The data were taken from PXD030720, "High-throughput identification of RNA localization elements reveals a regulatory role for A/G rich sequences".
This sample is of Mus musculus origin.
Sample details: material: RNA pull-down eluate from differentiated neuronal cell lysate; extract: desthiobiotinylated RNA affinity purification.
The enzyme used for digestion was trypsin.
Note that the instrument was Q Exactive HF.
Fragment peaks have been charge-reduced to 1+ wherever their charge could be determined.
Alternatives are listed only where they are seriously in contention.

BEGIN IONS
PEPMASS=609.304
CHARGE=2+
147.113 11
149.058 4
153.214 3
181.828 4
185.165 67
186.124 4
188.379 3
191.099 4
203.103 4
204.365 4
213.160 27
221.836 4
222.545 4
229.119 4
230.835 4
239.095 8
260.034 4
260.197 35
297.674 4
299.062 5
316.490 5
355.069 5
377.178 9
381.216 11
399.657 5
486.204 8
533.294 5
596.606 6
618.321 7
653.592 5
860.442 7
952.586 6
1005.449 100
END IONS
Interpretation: LVNQDDSADLK (prob. 0.90)
Chemical formula: C50H84N14O21; Calculated monoisotopic mass: 1216.5935 Da; Cleavages seen: 4 of 10; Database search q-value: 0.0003; Protein: Microtubule cross-linking factor 1 (Mtcl1, Q3UHU5); Location: 488-498; Taxon: Mus musculus; Measured neutral mass: 1216.593 Da; Stretches of unproven order: L1-V2, N3-D6, S7-D9
Fragment matches: 147.113 y(1), 260.197 y(2), 533.294 y(5), 1005.449 y(9), 213.160 b(2), 185.165 a(2), 229.119 internal DL